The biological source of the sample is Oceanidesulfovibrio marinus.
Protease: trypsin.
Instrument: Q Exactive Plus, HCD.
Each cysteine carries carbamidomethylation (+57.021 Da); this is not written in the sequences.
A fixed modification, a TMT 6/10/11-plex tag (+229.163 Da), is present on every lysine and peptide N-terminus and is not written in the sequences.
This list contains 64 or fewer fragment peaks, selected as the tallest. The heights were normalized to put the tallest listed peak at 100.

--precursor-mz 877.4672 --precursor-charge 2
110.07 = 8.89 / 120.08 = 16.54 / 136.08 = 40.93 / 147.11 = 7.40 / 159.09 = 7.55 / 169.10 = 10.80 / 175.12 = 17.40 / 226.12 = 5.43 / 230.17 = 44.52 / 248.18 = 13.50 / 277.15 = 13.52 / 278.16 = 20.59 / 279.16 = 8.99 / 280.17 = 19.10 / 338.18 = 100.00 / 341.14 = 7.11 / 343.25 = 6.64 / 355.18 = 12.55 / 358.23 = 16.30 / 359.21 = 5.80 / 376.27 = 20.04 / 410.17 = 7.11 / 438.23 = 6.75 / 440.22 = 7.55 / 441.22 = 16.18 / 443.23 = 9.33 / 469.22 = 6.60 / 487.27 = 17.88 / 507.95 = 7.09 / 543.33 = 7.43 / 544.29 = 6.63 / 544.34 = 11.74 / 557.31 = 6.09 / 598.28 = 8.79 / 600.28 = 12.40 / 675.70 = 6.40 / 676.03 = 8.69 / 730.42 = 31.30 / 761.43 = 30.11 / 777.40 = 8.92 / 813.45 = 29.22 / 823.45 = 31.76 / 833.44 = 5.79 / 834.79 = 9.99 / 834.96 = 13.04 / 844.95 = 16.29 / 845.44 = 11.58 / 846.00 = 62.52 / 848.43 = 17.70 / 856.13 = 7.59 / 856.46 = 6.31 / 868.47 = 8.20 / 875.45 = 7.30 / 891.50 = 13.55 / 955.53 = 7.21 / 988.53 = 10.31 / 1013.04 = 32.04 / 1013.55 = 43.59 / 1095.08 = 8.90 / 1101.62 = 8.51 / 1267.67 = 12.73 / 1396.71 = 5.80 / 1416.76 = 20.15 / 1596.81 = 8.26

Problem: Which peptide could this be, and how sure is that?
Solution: QEGPYALIISDYR - 0.99

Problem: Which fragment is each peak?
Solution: 175.12 -> y1, 338.18 -> y2, 1267.67 -> y11, 1396.71 -> y12, 358.23 -> b1, 487.27 -> b2, 544.29 -> b3, 875.45 -> b6, 988.53 -> b7, 1101.62 -> b8, 1416.76 -> b11, 868.47 -> prec-H2O^2, 136.08 -> imm. Y, 230.17 -> whole tag

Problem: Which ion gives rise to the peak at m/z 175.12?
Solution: The peak at m/z 175.12 is the ion y1, which here means the last residue (R), charge 1+.

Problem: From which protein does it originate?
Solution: Response regulator (E8L03_15860, A0ABX6NL02), residues 44 to 56; number of other genes with the same peptide: 1.